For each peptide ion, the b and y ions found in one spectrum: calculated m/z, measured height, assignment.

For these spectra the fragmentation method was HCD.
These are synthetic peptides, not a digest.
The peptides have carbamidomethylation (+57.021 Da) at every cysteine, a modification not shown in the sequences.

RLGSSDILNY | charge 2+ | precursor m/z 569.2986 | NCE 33
182.08 30 y1
270.19 1 b2
296.12 18 y2
409.21 1 y3
414.25 1 b4
501.28 2 b5
616.30 100 b6
729.39 88 b7
842.47 52 b8
956.52 26 b9

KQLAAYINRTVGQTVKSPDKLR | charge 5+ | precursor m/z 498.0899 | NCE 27
175.12 11 y1
208.65 7 y3++
288.20 14 y2
348.55 7 y9+++
358.21 4 y6++
370.24 11 b3
410.24 7 y11+++
416.30 7 y3
422.26 21 y7++
441.28 18 b4
471.79 14 y8++
512.32 54 b5
522.31 43 y9++
528.98 7 y14+++
566.99 100 y15+++
580.33 7 b10++
586.34 25 y10++
604.69 82 y16+++
614.85 14 y11++
628.38 14 y5
629.87 7 b11++
658.38 18 b12++
659.04 46 y17+++
675.38 32 b6
682.72 36 y18+++
691.05 4 b19+++
706.40 18 y19+++
715.41 18 y6
722.41 11 b13++
843.50 7 y7

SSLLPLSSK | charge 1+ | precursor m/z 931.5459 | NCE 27
288.16 10 b3
321.18 7 y3
401.24 8 b4
498.29 6 b5
531.31 100 y5
611.38 4 b6
644.40 8 y6
698.41 5 b7

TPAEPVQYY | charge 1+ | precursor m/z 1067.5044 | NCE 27
182.08 11 y1
199.11 8 b2
270.14 12 b3
345.14 3 y2
399.19 64 b4
473.20 21 y3
496.24 13 b5
572.27 3 y4
595.31 42 b6
669.32 100 y5
723.37 31 b7
798.37 7 y6
869.40 4 y7
886.43 19 b8
966.46 5 y8

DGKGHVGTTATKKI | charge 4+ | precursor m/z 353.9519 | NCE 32
132.10 14 y1
173.06 11 b2
245.17 12 y4++
248.12 28 b5++
260.20 87 y2
280.69 5 y5++
297.65 12 b6++
326.16 31 b7++
331.22 13 y6++
358.17 5 b4
371.55 11 y11+++
376.69 19 b8++
381.74 6 y7++
388.29 34 y3
410.25 22 y8++
427.21 6 b9++
427.90 6 b13+++
433.26 9 y13+++
459.78 4 y9++
462.73 3 b10++
489.34 37 y4
495.23 100 b5
556.82 5 y11++
560.38 22 y5
594.30 9 b6
649.38 4 y13++
651.32 8 b7
661.42 15 y6
752.37 3 b8
819.49 8 y8